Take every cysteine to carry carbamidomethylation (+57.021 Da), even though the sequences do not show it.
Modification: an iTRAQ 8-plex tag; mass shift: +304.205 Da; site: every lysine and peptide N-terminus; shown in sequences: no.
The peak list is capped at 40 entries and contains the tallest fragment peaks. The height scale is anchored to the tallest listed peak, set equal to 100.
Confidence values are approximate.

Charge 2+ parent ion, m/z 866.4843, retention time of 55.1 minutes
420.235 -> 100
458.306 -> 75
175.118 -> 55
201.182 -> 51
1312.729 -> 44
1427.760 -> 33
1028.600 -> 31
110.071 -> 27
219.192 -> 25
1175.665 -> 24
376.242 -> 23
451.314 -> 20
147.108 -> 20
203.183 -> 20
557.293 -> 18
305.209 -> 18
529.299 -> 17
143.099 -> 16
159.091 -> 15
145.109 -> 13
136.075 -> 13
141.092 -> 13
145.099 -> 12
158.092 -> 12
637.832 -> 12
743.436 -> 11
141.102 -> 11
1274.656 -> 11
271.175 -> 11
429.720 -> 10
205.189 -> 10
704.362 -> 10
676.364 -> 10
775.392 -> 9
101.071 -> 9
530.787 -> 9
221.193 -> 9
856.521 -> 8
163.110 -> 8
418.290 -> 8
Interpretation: DHFATLAVDAVLR (prob. 0.99)
Modified residues: only the fixed ones
Chemical formula: C71[13C]7H126N21[15N]O22
Theoretical neutral mass: 1730.9622 Da
Precursor error: -4.7 ppm
Explained intensity: 60%
Ions assigned: {"b1": 420.24, "y4": 458.31, "y1": 175.12, "y12": 1312.73, "y10": 1028.60, "immonium H": 110.07, "y11": 1175.67, "b2": 557.29, "tag ion": 305.21, "a2": 529.30, "y1-NH3": 158.09, "b9 2+": 637.83, "y7": 743.44, "b9": 1274.66, "y2-NH3": 271.18, "b3": 704.36, "a3": 676.36, "b4": 775.39, "b7 2+": 530.79, "y8": 856.52}

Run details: Organism of origin: Prorocentrum donghaiense. Sample details: material: cells; medium: K medium in filtered seawater (30 psu); itraq mix: 19, 22, 25 and 28 °C, two biological replicates each. The protein sample was treated with trypsin for digestion. These are HCD spectra acquired on Q Exactive.